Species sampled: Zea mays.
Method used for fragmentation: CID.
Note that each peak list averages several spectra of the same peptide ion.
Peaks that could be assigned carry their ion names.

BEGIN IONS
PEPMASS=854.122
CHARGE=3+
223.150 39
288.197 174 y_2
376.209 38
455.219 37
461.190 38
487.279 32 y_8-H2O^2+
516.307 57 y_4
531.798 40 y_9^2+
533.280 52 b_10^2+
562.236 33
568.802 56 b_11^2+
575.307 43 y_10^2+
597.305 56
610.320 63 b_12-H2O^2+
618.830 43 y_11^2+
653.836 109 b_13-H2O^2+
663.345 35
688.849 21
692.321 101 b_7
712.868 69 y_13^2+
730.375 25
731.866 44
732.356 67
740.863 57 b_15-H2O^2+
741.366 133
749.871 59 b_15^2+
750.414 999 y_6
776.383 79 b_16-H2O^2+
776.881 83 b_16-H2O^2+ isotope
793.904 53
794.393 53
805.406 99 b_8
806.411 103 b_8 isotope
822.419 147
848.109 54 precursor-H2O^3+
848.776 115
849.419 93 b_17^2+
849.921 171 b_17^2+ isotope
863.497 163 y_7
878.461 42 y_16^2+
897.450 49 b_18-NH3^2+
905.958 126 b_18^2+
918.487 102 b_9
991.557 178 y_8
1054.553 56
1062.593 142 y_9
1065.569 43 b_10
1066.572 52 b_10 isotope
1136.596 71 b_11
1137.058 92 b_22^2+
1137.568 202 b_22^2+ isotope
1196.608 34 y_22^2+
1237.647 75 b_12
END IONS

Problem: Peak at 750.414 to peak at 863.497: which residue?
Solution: The spacing of 113.083 matches leucine or isoleucine (L/I), whose residue mass is 113.084.

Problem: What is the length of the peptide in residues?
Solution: 24 residues long.

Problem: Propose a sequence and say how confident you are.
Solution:
#1 PAGDITHLIFATSSSAQLPHIDLR (0.99)